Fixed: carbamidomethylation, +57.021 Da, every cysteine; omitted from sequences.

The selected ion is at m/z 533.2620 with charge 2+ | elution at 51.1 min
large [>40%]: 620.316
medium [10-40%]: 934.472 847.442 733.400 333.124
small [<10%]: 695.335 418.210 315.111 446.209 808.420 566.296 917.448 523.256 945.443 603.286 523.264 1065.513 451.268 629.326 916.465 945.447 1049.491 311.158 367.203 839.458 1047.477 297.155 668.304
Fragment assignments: 523.264 = y4+ | 620.316 = y5+ | 733.400 = y6+ | 367.203 = y6++ | 847.442 = y7+ | 934.472 = y8+ | 333.124 = b3+ | 446.209 = b4+ | 603.286 = y5-NH3+ | 916.465 = y8-H2O+ | 917.448 = y8-NH3+ | 315.111 = b3-H2O+ | 418.210 = a4+ | 1065.513 = precursor+
Assignment: MSNLPNFSR
Estimated probability: 99%
PTMs: none | Chemical formula: C45H72N14O14S | Matched intensity: 84% | Backbone bonds with an ion: 5 of 8 | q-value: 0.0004 | Residues whose order the peaks leave open: N6-R9

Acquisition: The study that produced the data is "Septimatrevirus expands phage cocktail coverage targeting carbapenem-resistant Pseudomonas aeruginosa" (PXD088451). Proteins were digested with trypsin. Instrument | timsTOF HT.